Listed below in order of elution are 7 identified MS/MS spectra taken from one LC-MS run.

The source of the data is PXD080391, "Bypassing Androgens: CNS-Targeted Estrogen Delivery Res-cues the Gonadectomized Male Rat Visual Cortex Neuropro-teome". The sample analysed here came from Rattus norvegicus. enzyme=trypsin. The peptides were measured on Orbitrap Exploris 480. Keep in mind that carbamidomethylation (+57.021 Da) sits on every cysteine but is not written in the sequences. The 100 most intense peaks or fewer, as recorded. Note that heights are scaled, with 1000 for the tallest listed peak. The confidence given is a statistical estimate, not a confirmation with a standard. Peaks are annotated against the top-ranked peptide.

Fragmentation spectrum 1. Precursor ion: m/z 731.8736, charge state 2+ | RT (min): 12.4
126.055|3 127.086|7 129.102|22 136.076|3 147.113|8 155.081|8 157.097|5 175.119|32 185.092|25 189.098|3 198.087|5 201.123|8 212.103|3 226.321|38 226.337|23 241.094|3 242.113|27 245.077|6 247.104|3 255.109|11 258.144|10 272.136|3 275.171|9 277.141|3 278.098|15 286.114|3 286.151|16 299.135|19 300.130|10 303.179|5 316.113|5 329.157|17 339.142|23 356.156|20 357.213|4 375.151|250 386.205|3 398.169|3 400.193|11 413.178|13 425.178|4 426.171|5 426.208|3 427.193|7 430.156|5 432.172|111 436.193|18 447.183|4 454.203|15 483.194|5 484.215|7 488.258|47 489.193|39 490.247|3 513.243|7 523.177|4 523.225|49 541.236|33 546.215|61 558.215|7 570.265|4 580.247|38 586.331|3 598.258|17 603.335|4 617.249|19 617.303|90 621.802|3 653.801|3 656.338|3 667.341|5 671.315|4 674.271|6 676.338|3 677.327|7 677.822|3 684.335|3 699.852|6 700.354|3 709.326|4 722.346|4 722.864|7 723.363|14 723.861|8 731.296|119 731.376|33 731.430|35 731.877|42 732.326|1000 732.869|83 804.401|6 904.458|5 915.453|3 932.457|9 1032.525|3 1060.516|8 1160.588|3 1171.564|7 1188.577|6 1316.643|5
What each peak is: 147.113 is y1 +K, 275.171 is y2 +Q, 915.453 is y7, 667.341 is y10^2 +VYR, 676.338 is b5, 804.401 is b6 +Q, 932.457 is b7 +Q, 1060.516 is b8 +Q, 1188.577 is b9 +Q, 1316.643 is b10 +Q, 129.102 is y1-H2O, 258.144 is y2-NH3, 386.205 is y3-NH3, 1171.564 is b9-NH3, 201.123 is a2, 904.458 is a7, 1032.525 is a8, 722.864 is parent-H2O^2, 723.363 is parent-NH3^2, 731.877 is parent^2, 136.076 is imm. Y, 723.861 is parent-NH3^2 iso1
Candidates, best first:
* EVYRQQQQQQK - 90%
Formula: C61H99N21O21; Explained intensity: 7%; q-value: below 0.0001; Observed mass: 1461.733 Da

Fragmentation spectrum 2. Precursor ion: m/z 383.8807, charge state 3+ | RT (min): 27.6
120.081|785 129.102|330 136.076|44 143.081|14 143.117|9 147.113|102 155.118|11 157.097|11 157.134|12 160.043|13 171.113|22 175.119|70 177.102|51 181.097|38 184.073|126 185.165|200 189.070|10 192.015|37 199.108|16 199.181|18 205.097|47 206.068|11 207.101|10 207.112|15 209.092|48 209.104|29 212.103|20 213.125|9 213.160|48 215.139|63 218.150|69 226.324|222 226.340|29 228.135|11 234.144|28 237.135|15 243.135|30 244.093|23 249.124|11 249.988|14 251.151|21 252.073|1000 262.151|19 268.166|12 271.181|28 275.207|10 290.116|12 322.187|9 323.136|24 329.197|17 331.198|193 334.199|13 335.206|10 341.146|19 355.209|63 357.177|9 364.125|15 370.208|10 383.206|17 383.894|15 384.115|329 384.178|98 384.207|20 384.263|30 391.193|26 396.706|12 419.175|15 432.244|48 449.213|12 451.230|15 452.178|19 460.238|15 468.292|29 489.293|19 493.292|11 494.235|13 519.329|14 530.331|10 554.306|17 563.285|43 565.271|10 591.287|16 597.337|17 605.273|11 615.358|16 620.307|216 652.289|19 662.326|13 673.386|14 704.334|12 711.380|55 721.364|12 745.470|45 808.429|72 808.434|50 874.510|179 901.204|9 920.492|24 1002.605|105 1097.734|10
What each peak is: 147.113 is y1 +K, 218.150 is y2 +A, 355.209 is y3 +H, 468.292 is y4 +I, 597.337 is y5 +E, 711.380 is y6 +N, 808.429 is y7 +P, 213.160 is b2 +VI, 129.102 is y1-H2O, 460.238 is y8-H2O^2, 185.165 is a2
Candidates, best first:
* VIEPNEIHAK - 90%
Formula: C51H84N14O16; Explained intensity: 17%; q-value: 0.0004; Observed mass: 1148.620 Da
Likely co-fragmented peptide: FGMTPSK, charge 2, m/z 384.19; its peaks: 205.097 is b2, 234.144 is y2, 331.198 is y3, 432.244 is y4, 563.285 is y5, 620.307 is y6

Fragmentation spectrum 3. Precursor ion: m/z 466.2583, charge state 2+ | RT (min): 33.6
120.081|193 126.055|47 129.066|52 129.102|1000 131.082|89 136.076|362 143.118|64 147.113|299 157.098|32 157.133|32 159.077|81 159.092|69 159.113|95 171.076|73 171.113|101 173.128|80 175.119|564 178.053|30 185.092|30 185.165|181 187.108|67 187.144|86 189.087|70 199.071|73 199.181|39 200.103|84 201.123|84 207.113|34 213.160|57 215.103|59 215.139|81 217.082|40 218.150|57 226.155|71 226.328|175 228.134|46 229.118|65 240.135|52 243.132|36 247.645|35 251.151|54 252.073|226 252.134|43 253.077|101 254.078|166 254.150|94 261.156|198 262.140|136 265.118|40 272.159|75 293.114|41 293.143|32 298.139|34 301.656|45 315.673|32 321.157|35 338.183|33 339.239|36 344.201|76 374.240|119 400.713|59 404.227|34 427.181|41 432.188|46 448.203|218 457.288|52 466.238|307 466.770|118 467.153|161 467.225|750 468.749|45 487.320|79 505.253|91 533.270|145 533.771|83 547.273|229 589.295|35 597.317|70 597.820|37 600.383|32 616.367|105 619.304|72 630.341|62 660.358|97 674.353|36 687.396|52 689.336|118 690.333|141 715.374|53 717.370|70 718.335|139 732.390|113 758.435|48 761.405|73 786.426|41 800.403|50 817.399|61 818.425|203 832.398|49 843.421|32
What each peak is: 147.113 is y1 +K, 262.140 is y2 +D, 448.203 is y4 +GE, 547.273 is y5 +V, 660.358 is y6 +L, 761.405 is y7 +T, 818.425 is y8 +G, 171.113 is b2 +LG, 272.159 is b3 +T, 129.102 is y1-H2O, 400.713 is y8-H2O^2, 254.150 is b3-H2O, 143.118 is a2
Candidates, best first:
* LGTLVGEDK - 99%
Formula: C40H70N10O15; Explained intensity: 25%; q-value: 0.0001; Observed mass: 930.502 Da

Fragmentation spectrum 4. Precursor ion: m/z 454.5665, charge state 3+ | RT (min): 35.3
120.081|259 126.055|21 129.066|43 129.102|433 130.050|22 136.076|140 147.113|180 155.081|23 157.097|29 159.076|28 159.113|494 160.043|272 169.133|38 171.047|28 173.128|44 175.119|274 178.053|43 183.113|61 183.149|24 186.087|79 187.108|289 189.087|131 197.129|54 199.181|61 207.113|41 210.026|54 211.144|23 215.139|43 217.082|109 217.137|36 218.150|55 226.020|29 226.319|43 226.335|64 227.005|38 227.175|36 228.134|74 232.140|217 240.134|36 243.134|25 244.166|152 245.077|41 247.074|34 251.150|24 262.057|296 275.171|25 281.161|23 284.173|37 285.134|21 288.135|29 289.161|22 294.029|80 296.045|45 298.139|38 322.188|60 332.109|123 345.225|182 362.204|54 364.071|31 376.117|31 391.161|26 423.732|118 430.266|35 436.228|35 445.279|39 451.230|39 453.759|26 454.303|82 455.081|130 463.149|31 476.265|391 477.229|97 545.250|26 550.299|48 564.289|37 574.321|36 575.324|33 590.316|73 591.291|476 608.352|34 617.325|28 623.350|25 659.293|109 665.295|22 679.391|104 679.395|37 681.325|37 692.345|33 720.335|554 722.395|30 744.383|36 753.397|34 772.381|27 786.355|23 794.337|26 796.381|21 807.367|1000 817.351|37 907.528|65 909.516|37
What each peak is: 147.113 is y1 +K, 218.150 is y2 +A, 275.171 is y3 +G, 362.204 is y4 +S, 477.229 is y5 +D, 590.316 is y6 +I, 545.250 is b4, 659.293 is b5 +N, 772.381 is b6 +L, 129.102 is y1-H2O, 744.383 is a6
Candidates, best first:
* ERVCNLIDSGAK - 90%
Formula: C55H96N18O20S; Explained intensity: 12%; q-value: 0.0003; Observed mass: 1360.678 Da

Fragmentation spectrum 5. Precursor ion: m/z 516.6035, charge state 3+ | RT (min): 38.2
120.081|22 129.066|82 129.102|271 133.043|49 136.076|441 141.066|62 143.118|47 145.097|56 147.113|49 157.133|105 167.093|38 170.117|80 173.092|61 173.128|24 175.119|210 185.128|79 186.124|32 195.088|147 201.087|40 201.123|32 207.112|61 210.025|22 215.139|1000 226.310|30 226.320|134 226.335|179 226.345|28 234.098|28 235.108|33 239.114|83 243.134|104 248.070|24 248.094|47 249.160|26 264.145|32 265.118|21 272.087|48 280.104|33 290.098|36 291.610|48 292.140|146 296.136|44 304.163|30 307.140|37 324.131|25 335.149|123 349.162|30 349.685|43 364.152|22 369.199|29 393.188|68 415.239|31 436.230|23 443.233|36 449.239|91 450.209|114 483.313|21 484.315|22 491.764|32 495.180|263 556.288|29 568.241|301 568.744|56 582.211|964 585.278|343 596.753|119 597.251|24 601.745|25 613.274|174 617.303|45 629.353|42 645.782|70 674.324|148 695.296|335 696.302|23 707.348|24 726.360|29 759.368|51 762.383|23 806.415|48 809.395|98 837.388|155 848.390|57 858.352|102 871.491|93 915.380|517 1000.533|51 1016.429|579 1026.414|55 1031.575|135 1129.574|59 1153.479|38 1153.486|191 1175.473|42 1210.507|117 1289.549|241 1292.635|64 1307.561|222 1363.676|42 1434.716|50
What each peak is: 175.119 is y1 +R, 369.199 is y3 +GH, 629.353 is y5 +FI, 871.491 is y8 +GGK, 1000.533 is y9 +E, 1129.574 is y10 +E, 1292.635 is y11 +Y, 1363.676 is y12 +A, 1434.716 is y13 +A, 185.128 is b2 +IA, 491.764 is y9-H2O^2, 556.288 is y10-H2O^2, 157.133 is a2, 120.081 is imm. F, 136.076 is imm. Y
Candidates, best first:
* IAAYEEGGKFIGHR - 90%
Formula: C70H106N20O20; Explained intensity: 12%; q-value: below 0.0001; Observed mass: 1546.789 Da
Likely co-fragmented peptide: ELPGHTGYLSCCR, charge 3, m/z 517.23; its peaks: 243.134 is b2, 335.149 is y2, 495.180 is y3, 582.211 is y4, 695.296 is y5, 915.380 is y7, 1016.429 is y8, 1153.486 is y9, 1210.507 is y10, 1307.561 is y11

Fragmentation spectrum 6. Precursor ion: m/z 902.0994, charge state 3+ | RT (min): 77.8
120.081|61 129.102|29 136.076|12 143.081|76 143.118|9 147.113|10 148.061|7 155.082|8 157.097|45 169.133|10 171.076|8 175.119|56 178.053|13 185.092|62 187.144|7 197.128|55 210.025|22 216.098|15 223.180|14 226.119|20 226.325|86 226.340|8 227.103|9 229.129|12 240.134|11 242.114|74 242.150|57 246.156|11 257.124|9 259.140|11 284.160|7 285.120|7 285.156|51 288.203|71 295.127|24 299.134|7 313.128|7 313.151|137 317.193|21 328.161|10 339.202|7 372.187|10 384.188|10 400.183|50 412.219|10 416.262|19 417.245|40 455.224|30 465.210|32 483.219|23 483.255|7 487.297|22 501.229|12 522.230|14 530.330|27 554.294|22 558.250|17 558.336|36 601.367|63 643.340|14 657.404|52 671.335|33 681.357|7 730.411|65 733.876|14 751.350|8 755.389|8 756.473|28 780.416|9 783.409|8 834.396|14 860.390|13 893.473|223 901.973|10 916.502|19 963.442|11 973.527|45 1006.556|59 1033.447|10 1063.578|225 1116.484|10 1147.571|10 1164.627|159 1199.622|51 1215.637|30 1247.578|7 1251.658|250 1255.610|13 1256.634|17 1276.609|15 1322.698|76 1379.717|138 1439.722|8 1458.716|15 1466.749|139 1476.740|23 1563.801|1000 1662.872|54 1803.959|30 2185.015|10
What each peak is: 175.119 is y1 +R, 246.156 is y2 +A, 317.193 is y3 +A, 416.262 is y4 +V, 487.297 is y5 +A, 558.336 is y6 +A, 657.404 is y7 +V, 756.473 is y8 +V, 916.502 is y9 +C, 973.527 is y10 +G, 1199.622 is y12 +PE, 1256.634 is y13 +G, 257.124 is b4, 328.161 is b5 +A, 1033.447 is b12, 1247.578 is b14 +TL, 229.129 is y2-NH3, 1116.484 is b13-H2O
Candidates, best first:
* GAGAASSTDSLDTLSNGPEGCVVAAVAAR - 90%
Formula: C109H182N34O44S; Explained intensity: 10%; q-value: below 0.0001; Observed mass: 2703.276 Da
Likely co-fragmented peptide: AAVPSGASTGIYEALELR, charge 2, m/z 902.97; its peaks: 143.081 is b2, 242.150 is b3, 288.203 is y2, 339.202 is b4, 417.245 is y3, 483.255 is b6, 530.330 is y4, 554.294 is b7, 601.367 is y5, 730.411 is y6, 893.473 is y7, 1006.556 is y8, 1063.578 is y9, 1164.627 is y10, 1251.658 is y11, 1322.698 is y12, 1379.717 is y13, 1466.749 is y14, 1563.801 is y15, 1662.872 is y16

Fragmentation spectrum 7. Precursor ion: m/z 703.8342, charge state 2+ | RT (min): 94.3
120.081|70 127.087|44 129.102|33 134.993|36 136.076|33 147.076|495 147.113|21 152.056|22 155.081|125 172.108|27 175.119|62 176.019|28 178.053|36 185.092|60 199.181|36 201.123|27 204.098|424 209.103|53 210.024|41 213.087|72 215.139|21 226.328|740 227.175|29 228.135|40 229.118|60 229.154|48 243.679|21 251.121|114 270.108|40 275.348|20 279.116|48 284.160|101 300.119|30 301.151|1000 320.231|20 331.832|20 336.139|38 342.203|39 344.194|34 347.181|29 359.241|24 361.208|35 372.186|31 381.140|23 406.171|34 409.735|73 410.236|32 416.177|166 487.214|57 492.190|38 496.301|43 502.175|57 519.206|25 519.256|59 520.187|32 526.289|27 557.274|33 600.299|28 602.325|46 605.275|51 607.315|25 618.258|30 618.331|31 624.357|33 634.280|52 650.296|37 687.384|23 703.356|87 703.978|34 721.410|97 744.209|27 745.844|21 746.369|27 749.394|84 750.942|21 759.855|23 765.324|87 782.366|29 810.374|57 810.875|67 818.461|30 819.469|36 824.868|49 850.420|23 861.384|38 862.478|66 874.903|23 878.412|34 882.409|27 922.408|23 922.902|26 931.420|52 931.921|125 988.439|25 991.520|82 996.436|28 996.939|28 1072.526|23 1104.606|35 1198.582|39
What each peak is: 147.076 is y1 +Q, 204.098 is y2 +G, 301.151 is y3 +P, 416.177 is y4 +D, 279.116 is b2 +MF, 336.139 is b3 +G, 650.296 is b6 +SNL, 765.324 is b7 +D, 878.412 is b8 +L, 519.206 is b5-H2O, 520.187 is b5-NH3, 861.384 is b8-NH3, 251.121 is a2, 270.108 is int(DPG), 342.203 is int(LDL), 372.186 is int(GSNL), 406.171 is int(FGSN), 120.081 is imm. F
Candidates, best first:
* MFGSNLDLLDPGQ - 99%
Formula: C61H95N15O21S; Explained intensity: 40%; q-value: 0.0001; Observed mass: 1405.654 Da